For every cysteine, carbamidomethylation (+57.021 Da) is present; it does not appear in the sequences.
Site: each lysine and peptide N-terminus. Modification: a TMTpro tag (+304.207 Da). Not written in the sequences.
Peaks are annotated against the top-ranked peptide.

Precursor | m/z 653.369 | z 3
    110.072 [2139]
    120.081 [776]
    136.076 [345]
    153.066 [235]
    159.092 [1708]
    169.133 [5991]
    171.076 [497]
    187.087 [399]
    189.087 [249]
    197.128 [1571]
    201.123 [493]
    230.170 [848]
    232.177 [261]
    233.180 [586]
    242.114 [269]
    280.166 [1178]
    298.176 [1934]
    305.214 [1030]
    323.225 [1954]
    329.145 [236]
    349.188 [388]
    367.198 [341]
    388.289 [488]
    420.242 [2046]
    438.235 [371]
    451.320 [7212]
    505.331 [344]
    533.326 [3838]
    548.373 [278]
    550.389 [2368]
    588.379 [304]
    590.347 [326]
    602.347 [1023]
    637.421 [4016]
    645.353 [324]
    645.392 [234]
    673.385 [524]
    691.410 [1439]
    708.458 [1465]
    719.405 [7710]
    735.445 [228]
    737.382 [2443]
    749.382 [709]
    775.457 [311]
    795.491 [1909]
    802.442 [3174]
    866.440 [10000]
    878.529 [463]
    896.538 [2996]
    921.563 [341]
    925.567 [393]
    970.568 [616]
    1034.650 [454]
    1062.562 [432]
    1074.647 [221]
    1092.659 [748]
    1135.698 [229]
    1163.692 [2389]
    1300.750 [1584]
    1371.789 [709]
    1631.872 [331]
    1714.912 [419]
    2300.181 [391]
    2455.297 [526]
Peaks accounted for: imm. W = 159.092, internal-PV-28 = 169.133, internal-TS-18 = 171.076, internal-TS = 189.087, internal-PV = 197.128, internal-VT = 201.123, internal-PVT-18 = 280.166, internal-PVT = 298.176, intact tag = 305.214, b1 = 420.242, y1 = 451.320, a2 = 505.331, b2 = 533.326, y2 = 550.389, y3 = 637.421, a3 = 691.410, y4 = 708.458, b3 = 719.405, y5 = 795.491, b4-64 = 802.442, b4 = 866.440, y6-18 = 878.529, y6 = 896.538, b6 = 1062.562, y8-18 = 1074.647, y8 = 1092.659
Best candidate: DLWM(+15.99)PVTSASVK
Estimated confidence: 0.99
Formula: C76[13C]14H146N16[15N]4O25S
Calculated monoisotopic mass: 1957.0840 Da
Matched intensity: 72%
Backbone bonds with an ion: 10 of 11
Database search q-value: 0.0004
Protein: Titin (TTN, A0A9F5I8Y1)
Protein's organism: Python bivittatus
Precursor neutral mass: 1957.085 Da
Stretches of unproven order: P5-V6

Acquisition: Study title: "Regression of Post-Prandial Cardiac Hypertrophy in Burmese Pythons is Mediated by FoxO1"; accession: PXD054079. Taxonomy: Python bivittatus. Sample conditions: material: heart ventricle tissue; mixed: pooled feeding timepoints (TMT multiplex). The sample was digested using trypsin. The measurements were made on Q Exactive HF-X. The software merged each recognised isotope cluster into one peak at charge 1.